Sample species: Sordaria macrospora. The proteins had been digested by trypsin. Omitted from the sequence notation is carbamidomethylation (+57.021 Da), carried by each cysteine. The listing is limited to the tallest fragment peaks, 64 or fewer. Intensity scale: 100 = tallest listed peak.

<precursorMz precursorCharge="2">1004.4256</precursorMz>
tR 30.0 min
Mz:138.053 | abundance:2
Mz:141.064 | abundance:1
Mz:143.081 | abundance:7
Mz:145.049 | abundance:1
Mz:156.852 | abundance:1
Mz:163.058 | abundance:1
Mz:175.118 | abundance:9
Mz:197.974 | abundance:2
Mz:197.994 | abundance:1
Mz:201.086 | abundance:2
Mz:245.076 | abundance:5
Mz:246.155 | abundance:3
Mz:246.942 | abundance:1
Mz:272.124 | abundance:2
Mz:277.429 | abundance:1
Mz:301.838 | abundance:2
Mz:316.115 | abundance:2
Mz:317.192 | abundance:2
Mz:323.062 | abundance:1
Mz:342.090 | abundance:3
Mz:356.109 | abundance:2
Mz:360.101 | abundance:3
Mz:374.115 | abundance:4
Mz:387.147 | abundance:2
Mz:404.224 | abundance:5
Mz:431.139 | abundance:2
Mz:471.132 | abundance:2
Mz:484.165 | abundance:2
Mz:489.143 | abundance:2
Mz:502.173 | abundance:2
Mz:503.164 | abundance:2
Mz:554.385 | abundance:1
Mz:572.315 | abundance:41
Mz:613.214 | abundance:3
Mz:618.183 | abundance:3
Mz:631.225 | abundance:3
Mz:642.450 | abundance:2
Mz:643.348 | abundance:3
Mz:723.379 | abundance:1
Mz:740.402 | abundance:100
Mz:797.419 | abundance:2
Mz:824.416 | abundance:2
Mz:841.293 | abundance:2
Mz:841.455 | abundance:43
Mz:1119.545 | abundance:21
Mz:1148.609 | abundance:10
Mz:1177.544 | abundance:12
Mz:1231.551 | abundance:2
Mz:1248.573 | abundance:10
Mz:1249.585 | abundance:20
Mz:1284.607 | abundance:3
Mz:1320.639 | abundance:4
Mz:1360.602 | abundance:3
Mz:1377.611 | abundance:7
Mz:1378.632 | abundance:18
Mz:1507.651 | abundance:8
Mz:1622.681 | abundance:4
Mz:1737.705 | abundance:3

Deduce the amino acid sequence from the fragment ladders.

The precursor m/z of 1004.4256 at charge 2+ translates to a neutral mass of 2006.837 Da.

y ions, from the C-terminus, starting at water plus a proton (19.018):
y1 175.118: +156.100 = R
y2 246.155: +71.037 = A
y3 317.192: +71.037 = A
y4 404.224: +87.032 = S
y6 572.315: +168.091 = a gap consistent with A + P
y7 643.348: +71.033 = A
y8 740.402: +97.054 = P
y9 841.455: +101.053 = T
y11 1119.545: +278.090 = a gap consistent with D + Y, or F + M, or M + M(+15.99)
y12 1248.573: +129.028 = E
y13 1377.611: +129.038 = E
Between the last y ion and the whole peptide (MH+): 630.23 = a gap that this step does not resolve

From a start of one proton (1.007), the b ions read from the N-terminal end:
b2 143.081: +142.074 = a mass that would fit A + A
b3 272.124: +129.043 = E
b4 387.147: +115.023 = D
b5 502.173: +115.026 = D
b6 631.225: +129.052 = E

Combined: {142.074}EDDEEE{278.090}TPA{168.091}SAAR. These steps give only the mass of each gap.

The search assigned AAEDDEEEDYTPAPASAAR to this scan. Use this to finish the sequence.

AA accounts for the 142.074 gap (calc. 142.074).
DY accounts for the 278.090 gap (calc. 278.090).
PA accounts for the 168.091 gap (calc. 168.090).
The peptide's calculated mass is 2006.834 Da.

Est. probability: 99%
Peak labels:
175.118	y1
246.155	y2
317.192	y3
404.224	y4
572.315	y6
643.348	y7
740.402	y8
841.455	y9
1119.545	y11
1248.573	y12
1377.611	y13
143.081	b2
272.124	b3
387.147	b4
502.173	b5
631.225	b6
723.379	y8-17
824.416	y9-17
1231.551	y12-17
1360.602	y13-17
484.165	b5-18
613.214	b6-18
201.086	internal AE
245.076	internal ED
316.115	internal AED
342.090	internal EDD-18
360.101	internal EDD
431.139	internal AEDD
489.143	internal EDDE
503.164	internal DEEE